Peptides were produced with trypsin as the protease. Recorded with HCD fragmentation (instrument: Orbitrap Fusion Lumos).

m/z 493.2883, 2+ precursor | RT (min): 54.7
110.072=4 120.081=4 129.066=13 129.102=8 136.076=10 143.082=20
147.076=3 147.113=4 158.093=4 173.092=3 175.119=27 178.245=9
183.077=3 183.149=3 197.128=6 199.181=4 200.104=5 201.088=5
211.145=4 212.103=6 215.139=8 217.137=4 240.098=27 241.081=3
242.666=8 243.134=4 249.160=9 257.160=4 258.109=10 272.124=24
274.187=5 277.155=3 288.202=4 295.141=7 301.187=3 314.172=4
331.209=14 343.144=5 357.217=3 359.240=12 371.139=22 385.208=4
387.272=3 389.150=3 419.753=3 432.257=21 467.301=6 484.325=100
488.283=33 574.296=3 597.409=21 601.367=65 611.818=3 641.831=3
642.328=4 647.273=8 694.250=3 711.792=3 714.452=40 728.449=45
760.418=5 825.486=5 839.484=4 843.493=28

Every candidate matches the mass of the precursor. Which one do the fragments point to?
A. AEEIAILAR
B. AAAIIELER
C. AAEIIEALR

Best fit: C
How many b and y ions does each candidate match? 3 for A, 3 for B and 11 for C.

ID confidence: 99%
Marked peaks:
mz,ion
175.119,y_1
288.202,y_2
359.240,y_3
488.283,y_4
601.367,y_5
301.187,y_5++
714.452,y_6
843.493,y_7
143.082,b_2
272.124,b_3
385.208,b_4
158.093,y_1-NH3
825.486,y_7-H2O
314.172,AEI internal